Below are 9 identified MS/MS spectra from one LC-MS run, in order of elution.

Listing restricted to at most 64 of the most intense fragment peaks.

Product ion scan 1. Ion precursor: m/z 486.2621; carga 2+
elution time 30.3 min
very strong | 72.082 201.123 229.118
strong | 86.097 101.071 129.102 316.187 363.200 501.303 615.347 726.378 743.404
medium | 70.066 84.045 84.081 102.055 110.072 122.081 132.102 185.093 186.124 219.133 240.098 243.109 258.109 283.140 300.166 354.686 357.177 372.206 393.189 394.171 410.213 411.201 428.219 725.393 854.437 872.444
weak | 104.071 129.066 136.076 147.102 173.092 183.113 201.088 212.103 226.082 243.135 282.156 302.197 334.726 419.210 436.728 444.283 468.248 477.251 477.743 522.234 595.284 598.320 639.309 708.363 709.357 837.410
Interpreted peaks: 132.102 -> y(1), 219.133 -> y(2), 316.187 -> y(3), 444.283 -> y(4), 501.303 -> y(5), 615.347 -> y(6), 743.404 -> y(7), 372.206 -> y(7)++, 872.444 -> y(8), 436.728 -> y(8)++, 229.118 -> b(2), 357.177 -> b(3), 598.320 -> y(6)-NH3, 725.393 -> y(7)-H2O, 726.378 -> y(7)-NH3, 363.200 -> y(7)-H2O++, 854.437 -> y(8)-H2O, 639.309 -> b(6)-NH3, 201.123 -> a(2), 477.251 -> precursor-H2O++, 477.743 -> precursor-NH3++, 185.093 -> int PS, 186.124 -> int GK, 240.098 -> int EQ-H2O, 243.109 -> int QN, 258.109 -> int EQ, 300.166 -> int NGK, 70.066 -> immonium P, 72.082 -> immonium V, 84.045 -> immonium E-H2O, 84.081 -> immonium K-NH3, 86.097 -> immonium L/I, 101.071 -> immonium Q, 102.055 -> immonium E
Best hit: VEQNGKPSL
ID confidence: very strong
Theoretical neutral mass: 970.5084 Da
Mass error: +1.3 ppm
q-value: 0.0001
Taxon: Homo sapiens
Residues the ladder does not order: none

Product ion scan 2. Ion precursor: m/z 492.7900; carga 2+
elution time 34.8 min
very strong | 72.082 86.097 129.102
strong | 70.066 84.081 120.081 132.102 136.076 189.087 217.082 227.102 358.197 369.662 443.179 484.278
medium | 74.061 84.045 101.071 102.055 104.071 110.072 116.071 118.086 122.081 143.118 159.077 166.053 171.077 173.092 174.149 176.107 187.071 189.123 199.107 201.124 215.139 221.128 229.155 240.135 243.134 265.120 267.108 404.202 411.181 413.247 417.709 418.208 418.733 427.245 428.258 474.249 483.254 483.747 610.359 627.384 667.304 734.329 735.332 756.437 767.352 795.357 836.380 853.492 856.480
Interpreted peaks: 132.102 -> y(1), 358.197 -> y(3), 856.480 -> y(7), 627.384 -> b(5), 853.492 -> b(7), 427.245 -> b(7)++, 243.134 -> y(2)-H2O, 240.135 -> b(2)-H2O, 610.359 -> b(5)-NH3, 418.733 -> b(7)-NH3++, 484.278 -> precursor-NH3++, 70.066 -> immonium P, 84.045 -> immonium E-H2O, 84.081 -> immonium K-NH3, 86.097 -> immonium L/I, 101.071 -> immonium Q, 102.055 -> immonium E
Best hit: KEKIQPEI
ID confidence: strong
Theoretical neutral mass: 983.5651 Da
Mass error: +0.3 ppm
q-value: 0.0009
Taxon: Homo sapiens
Residues the ladder does not order: E2-Q5, P6-E7

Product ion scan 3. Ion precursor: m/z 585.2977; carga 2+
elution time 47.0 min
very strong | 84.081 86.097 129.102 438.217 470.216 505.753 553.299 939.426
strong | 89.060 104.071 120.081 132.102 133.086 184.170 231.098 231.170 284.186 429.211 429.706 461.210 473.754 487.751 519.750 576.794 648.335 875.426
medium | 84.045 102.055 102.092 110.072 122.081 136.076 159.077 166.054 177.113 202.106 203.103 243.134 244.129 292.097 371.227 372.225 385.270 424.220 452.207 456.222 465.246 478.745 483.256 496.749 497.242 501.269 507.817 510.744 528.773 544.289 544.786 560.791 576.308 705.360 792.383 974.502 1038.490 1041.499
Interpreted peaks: 132.102 -> y(1), 231.170 -> y(2), 465.246 -> y(4), 1041.499 -> y(9), 244.129 -> b(2), 372.225 -> b(3), 501.269 -> b(4), 648.335 -> b(5), 705.360 -> b(6), 792.383 -> b(7), 939.426 -> b(8), 470.216 -> b(8)++, 1038.490 -> b(9), 519.750 -> b(9)++, 483.256 -> b(4)-H2O, 875.426 -> b(8)-CH4SO, 461.210 -> b(8)-H2O++, 974.502 -> b(9)-CH4SO, 510.744 -> b(9)-H2O++, 553.299 -> precursor-CH4SO++, 576.794 -> precursor-NH3++, 292.097 -> int GSM[Oxidation], 84.045 -> immonium E-H2O, 84.081 -> immonium K-NH3, 86.097 -> immonium L/I, 102.055 -> immonium E, 120.081 -> immonium F
Best hit: KDKEFGSM[Oxidation]VL
ID confidence: very strong
Theoretical neutral mass: 1168.5798 Da
Mass error: +0.9 ppm
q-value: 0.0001
Taxon: Homo sapiens
Residues the ladder does not order: none

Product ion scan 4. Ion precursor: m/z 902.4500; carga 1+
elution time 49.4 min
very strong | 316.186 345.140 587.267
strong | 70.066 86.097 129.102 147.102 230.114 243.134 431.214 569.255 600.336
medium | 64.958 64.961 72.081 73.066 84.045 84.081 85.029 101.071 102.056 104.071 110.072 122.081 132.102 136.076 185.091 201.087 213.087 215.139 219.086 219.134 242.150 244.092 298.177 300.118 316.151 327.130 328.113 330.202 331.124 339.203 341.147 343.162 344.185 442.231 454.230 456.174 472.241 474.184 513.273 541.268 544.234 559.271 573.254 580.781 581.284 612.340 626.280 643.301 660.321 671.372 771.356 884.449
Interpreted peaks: 132.102 -> y(1), 219.134 -> y(2), 316.186 -> y(3), 431.214 -> y(4), 559.271 -> y(5), 660.321 -> y(6), 243.134 -> b(2), 344.185 -> b(3), 472.241 -> b(4), 587.267 -> b(5), 771.356 -> b(7), 298.177 -> y(3)-H2O, 454.230 -> b(4)-H2O, 569.255 -> b(5)-H2O, 215.139 -> a(2), 185.091 -> int PS, 213.087 -> int DP, 230.114 -> int TQ, 244.092 -> int QD, 300.118 -> int DPS, 327.130 -> int TQD-H2O, 341.147 -> int QDP, 345.140 -> int TQD, 474.184 -> int ETQD, 70.066 -> immonium P, 84.045 -> immonium E-H2O, 86.097 -> immonium L/I, 101.071 -> immonium Q, 102.056 -> immonium E
Best hit: IETQDPSL
ID confidence: very strong
Theoretical neutral mass: 901.4393 Da
Mass error: +3.8 ppm
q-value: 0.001
Taxon: Homo sapiens
Residues the ladder does not order: I1-E2

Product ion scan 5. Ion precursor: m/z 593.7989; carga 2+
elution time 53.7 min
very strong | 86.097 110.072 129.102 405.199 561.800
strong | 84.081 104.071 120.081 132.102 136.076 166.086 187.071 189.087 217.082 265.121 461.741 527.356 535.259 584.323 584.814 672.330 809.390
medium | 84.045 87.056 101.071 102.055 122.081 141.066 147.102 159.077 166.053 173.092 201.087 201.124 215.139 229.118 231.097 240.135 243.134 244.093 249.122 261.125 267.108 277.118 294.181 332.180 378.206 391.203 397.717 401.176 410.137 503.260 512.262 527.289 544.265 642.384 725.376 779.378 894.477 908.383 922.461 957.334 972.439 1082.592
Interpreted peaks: 265.121 -> y(2), 378.206 -> y(3), 401.176 -> b(3), 672.330 -> b(6), 809.390 -> b(7), 405.199 -> b(7)++, 461.741 -> b(8)++, 535.259 -> b(9)++, 201.124 -> y(2)-CH4SO, 561.800 -> precursor-CH4SO++, 84.045 -> immonium E-H2O, 86.097 -> immonium L/I, 102.055 -> immonium E, 110.072 -> immonium H
Best hit: REDLSAHLM[Oxidation]V
ID confidence: very strong
Theoretical neutral mass: 1185.5812 Da
Mass error: +1.7 ppm
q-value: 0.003
Taxon: Homo sapiens
Residues the ladder does not order: R1-D3, L4-A6

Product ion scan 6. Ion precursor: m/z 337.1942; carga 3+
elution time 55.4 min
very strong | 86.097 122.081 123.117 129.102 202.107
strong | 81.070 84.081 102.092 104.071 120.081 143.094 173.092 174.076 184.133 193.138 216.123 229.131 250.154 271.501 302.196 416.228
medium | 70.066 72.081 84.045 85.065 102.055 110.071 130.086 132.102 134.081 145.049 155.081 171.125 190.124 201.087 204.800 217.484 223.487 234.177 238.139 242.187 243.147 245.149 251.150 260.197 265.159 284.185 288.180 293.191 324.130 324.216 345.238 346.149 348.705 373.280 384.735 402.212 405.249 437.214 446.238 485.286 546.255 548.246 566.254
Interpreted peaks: 132.102 -> y(1), 260.197 -> y(2), 373.280 -> y(3), 348.705 -> y(6)++, 405.249 -> y(7)++, 201.087 -> b(2), 242.187 -> y(2)-H2O, 173.092 -> a(2), 84.045 -> immonium E-H2O, 84.081 -> immonium K-NH3, 86.097 -> immonium L/I, 102.055 -> immonium E, 110.071 -> immonium H
Best hit: AELHADLKI
ID confidence: strong
Theoretical neutral mass: 1008.5604 Da
Mass error: +0.4 ppm
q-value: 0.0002
Taxon: Homo sapiens
Residues the ladder does not order: A1-E2, H4-D6

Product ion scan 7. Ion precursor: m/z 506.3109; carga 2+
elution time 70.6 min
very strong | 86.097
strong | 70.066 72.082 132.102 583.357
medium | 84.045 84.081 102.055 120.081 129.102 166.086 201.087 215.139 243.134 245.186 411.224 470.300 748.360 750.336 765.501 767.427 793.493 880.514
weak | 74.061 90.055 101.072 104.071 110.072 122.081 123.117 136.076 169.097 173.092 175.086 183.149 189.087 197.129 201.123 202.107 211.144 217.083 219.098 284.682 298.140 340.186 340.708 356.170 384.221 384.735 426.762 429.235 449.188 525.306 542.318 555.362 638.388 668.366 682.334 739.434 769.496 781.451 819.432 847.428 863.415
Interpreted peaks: 132.102 -> y(1), 245.186 -> y(2), 542.318 -> y(5), 243.134 -> b(2), 470.300 -> b(4), 638.388 -> b(6), 767.427 -> b(7), 384.221 -> b(7)++, 880.514 -> b(8), 215.139 -> a(2), 739.434 -> a(7), 169.097 -> int PA, 173.092 -> int AE-CO, 197.129 -> int VP, 201.087 -> int AE, 298.140 -> int PAE, 411.224 -> int PAEL, 70.066 -> immonium P, 72.082 -> immonium V, 84.045 -> immonium E-H2O, 84.081 -> immonium K-NH3, 86.097 -> immonium L/I, 102.055 -> immonium E
Best hit: LEKVPAELI
ID confidence: strong
Theoretical neutral mass: 1010.6012 Da
Mass error: +6.0 ppm
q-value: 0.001
Taxon: Homo sapiens
Residues the ladder does not order: L1-E2, K3-V4, P5-A6

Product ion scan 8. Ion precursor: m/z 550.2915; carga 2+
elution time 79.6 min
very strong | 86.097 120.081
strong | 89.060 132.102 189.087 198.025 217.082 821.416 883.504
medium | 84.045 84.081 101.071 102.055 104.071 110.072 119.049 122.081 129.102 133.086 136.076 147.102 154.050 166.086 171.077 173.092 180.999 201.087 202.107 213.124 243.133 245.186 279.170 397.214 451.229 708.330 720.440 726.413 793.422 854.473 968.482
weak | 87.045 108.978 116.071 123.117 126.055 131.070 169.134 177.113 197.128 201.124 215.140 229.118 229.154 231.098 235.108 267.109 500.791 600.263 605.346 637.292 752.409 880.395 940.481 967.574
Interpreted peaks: 132.102 -> y(1), 279.170 -> y(2), 720.440 -> y(6), 883.504 -> y(7), 217.082 -> b(2), 637.292 -> b(5), 708.330 -> b(6), 821.416 -> b(7), 968.482 -> b(8), 189.087 -> a(2), 793.422 -> a(7), 84.045 -> immonium E-H2O, 86.097 -> immonium L/I, 102.055 -> immonium E, 120.081 -> immonium F, 136.076 -> immonium Y
Best hit: SEYTRALFL
ID confidence: very strong
Theoretical neutral mass: 1098.5710 Da
Mass error: -2.3 ppm
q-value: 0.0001
Taxon: Homo sapiens
Residues the ladder does not order: S1-E2, T4-R5

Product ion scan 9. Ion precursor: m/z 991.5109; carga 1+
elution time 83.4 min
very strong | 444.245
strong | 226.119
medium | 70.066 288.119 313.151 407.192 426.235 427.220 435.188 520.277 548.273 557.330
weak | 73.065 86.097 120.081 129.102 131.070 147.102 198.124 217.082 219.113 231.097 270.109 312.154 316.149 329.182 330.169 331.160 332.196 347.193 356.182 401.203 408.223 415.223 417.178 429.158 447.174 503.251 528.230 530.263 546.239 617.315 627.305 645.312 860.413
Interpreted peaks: 347.193 -> y(3), 444.245 -> y(4), 557.330 -> y(5), 217.082 -> b(2), 288.119 -> b(3), 435.188 -> b(4), 548.273 -> b(5), 860.413 -> b(8), 329.182 -> y(3)-H2O, 426.235 -> y(4)-H2O, 427.220 -> y(4)-NH3, 417.178 -> b(4)-H2O, 530.263 -> b(5)-H2O, 407.192 -> a(4), 520.277 -> a(5), 198.124 -> int PQ-CO, 219.113 -> int AF, 226.119 -> int PQ, 313.151 -> int PQS, 332.196 -> int AFL, 70.066 -> immonium P, 86.097 -> immonium L/I, 120.081 -> immonium F
Best hit: SEAFLPQSI
ID confidence: very strong
Theoretical neutral mass: 990.5022 Da
Mass error: +1.4 ppm
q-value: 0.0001
Taxon: Homo sapiens
Residues the ladder does not order: S1-E2, Q7-S8

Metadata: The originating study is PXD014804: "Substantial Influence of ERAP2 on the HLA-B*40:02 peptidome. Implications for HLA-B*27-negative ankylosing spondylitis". The sample material stems from Homo sapiens. HLA class I peptides immunopurified from 1x10^9 cells with W6/32 antibody, eluted with 1% TFA, 5 kDa filtered; Reprosil C18-Aqua capillary column, 180 min 7-40% acetonitrile gradient, Q Exactive Plus data-dependent MS/MS. Sample conditions: strain: HMy2.C1R transfected with HLA-B*40:02; material: B lymphoblastoid cells; extract: HLA class I-bound peptides (W6/32 immunoaffinity, acid elution). No enzymatic digestion preceded the measurement of these peptides. Fragmentation method: HCD.